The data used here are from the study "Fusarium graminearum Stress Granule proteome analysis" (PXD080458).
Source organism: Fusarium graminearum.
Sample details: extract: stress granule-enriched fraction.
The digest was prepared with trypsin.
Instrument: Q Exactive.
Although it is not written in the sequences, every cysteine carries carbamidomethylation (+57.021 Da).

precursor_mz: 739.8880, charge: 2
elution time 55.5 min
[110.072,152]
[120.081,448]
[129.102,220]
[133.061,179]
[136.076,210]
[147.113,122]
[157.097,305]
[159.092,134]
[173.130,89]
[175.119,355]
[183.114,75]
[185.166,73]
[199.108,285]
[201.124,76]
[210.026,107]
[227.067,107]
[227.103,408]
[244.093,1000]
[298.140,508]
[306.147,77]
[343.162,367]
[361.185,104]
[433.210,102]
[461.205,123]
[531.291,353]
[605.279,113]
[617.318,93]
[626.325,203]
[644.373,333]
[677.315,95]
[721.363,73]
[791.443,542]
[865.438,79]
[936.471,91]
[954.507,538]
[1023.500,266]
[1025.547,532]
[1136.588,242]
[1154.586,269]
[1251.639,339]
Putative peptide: VGAPEAYFLGIADR (almost certain)
Modified residues: none | Elemental formula: C68H103N17O20 | Calculated mass: 1477.7565 Da | Precursor error: +3.3 ppm | Bond coverage: 10 of 13 | Protein: Methylglutaconyl-CoA hydratase (FUG_LOCUS356046, A0A4E9EBS7) | Residues: 218-231 | Organism: Gibberella zeae | Neutral mass: 1477.761 Da
Annotated peaks:
- y7, 791.443
- y8, 954.507
- y9, 1025.547
- int APE, 298.140
- Imm-F, 120.081
- int PE, 227.103
- y1, 175.119
- y5, 531.291
- y11, 1251.639
- y6, 644.373
- b2, 157.097
- int PE-CO, 199.108
- y10, 1154.586
- a2, 129.102
- Imm-Y, 136.076
- y11^2+, 626.325
- int PEAY, 461.205
- y3, 361.185
- y11-H2O^2+, 617.318